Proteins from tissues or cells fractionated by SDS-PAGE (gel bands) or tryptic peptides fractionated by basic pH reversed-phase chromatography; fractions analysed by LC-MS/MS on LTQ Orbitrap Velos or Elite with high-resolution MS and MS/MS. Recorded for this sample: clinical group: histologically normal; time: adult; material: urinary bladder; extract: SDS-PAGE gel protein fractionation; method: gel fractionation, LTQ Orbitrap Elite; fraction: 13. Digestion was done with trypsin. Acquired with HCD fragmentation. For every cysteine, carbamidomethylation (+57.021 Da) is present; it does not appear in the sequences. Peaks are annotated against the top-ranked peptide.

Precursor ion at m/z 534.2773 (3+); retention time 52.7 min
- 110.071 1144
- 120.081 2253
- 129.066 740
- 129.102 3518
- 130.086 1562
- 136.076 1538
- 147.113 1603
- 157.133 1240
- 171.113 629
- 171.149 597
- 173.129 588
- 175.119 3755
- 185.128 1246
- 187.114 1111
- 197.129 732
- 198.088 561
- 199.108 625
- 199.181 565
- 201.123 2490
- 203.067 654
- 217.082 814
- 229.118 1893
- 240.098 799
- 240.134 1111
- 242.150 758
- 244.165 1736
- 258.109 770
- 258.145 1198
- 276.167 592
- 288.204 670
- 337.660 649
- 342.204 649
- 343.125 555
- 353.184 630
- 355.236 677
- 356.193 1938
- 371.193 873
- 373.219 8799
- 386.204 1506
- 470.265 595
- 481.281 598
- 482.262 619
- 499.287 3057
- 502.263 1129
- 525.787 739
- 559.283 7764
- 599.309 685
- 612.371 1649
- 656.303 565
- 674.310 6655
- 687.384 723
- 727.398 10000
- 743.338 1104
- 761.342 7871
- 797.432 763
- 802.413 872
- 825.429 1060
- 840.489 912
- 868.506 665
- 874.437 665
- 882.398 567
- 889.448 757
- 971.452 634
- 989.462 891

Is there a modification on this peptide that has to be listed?
Yes (deamidation on N9).

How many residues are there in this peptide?
14 residues long.

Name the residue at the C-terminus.
Arginine (R)

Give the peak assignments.
y1 at 175.12 | y2 at 276.17 | y3 at 373.22 | y3²⁺ at 187.11 | y4 at 502.26 | y5 at 559.28 | y6 at 674.31 | y6²⁺ at 337.66 | y7 at 761.34 | y9 at 989.46 | b2 at 258.15 | b3 at 386.20 | b4 at 499.29 | b5 at 612.37 | b6 at 727.40 | b7 at 840.49 | y3-NH3 at 356.19 | y6-H2O at 656.30 | y7-H2O at 743.34 | y9-H2O at 971.45 | y11-H2O²⁺ at 599.31 | b2-H2O at 240.13 | b4-H2O at 481.28 | b4-NH3 at 482.26 | int. PT-CO at 171.11 | int. LS-CO at 173.13 | int. PT at 199.11 | int. LS at 201.12 | int. SN[+0.9840] at 203.07 | int. LD at 229.12 | int. EQ-H2O at 240.10 | int. QL at 242.15 | int. EQ at 258.11 | int. LLD at 342.20 | int. EQL-H2O at 353.18 | int. QLL at 355.24 | int. EQL at 371.19

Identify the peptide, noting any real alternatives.
KEQLLDLSN[+0.9840]GEPTR - 99%